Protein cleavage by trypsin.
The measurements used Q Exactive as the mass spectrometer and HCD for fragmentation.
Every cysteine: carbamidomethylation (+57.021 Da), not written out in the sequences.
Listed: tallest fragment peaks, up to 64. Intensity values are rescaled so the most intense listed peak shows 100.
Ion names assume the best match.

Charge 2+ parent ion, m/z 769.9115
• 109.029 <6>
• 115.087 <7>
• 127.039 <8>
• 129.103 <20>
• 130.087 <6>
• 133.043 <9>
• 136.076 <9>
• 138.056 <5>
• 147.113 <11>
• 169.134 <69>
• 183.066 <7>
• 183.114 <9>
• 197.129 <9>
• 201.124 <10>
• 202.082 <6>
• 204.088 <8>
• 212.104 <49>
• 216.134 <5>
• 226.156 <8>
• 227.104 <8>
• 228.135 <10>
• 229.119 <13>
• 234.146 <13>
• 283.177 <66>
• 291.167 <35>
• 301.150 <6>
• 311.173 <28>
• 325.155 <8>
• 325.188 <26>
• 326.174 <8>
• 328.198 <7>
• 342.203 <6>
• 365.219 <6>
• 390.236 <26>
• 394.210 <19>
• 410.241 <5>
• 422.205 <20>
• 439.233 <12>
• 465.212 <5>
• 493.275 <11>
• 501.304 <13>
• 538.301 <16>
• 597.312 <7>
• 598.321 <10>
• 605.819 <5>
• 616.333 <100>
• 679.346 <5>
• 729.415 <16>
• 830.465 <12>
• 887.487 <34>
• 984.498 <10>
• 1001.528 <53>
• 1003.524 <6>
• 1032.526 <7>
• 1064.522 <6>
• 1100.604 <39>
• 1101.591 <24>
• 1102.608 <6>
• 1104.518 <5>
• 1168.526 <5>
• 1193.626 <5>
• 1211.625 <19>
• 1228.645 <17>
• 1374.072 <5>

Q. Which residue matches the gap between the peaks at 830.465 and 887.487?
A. The gap equals 57.022 and corresponds to glycine (G), which has a residue mass of 57.021.

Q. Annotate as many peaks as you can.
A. {"y1 +K": 147.11, "y2 +S": 234.15, "y3 +G": 291.17, "y4 +V": 390.24, "y6 +PE": 616.33, "y7 +L": 729.42, "y8 +T": 830.47, "y9 +G": 887.49, "y10 +N": 1001.53, "y11 +V": 1100.60, "b3 +GGP": 212.10, "b4 +V": 311.17, "b5 +Q": 439.23, "b6 +V": 538.30, "y1-H2O": 129.10, "y1-NH3": 130.09, "y2-H2O": 216.13, "y6-H2O": 598.32, "y10-NH3": 984.50, "y12-NH3": 1211.63, "b5-NH3": 422.21, "b11-NH3": 1003.52, "a4": 283.18, "int(PV-CO)": 169.13, "int(PV)": 197.13, "int(EV-CO)": 201.12, "int(PE)": 227.10, "int(VQ)": 228.14, "int(EV)": 229.12, "int(PVQ)": 325.19, "int(PEV)": 326.17}

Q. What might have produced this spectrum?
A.
1. GGPVQVNGTLPEVGSK (prob. 99%)

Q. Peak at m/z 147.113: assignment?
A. Identity of m/z 147.113: y1 - the last residue (K), charge 1+.

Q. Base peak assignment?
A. m/z: 616.333 | Ion: y6 | Description: the last 6 residues (PEVGSK), charge 1+

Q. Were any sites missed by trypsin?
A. None present.

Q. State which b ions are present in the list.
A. b3, b4, b5 and b6.